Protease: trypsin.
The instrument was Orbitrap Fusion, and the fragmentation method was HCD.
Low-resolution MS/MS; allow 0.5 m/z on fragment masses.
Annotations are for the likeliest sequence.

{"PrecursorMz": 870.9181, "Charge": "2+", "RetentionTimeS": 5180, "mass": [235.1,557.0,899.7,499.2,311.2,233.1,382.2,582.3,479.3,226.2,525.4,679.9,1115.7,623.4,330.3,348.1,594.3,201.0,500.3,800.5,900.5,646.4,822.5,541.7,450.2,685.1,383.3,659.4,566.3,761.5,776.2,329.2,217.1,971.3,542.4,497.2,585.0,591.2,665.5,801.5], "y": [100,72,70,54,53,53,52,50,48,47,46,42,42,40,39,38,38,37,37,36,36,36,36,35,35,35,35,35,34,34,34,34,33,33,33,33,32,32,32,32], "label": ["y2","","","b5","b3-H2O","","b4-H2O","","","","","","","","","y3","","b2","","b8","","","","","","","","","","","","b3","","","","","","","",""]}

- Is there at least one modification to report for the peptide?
  No, nothing to report.

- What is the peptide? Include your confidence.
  {"EAQAVADDVFSLFISE": "99%"}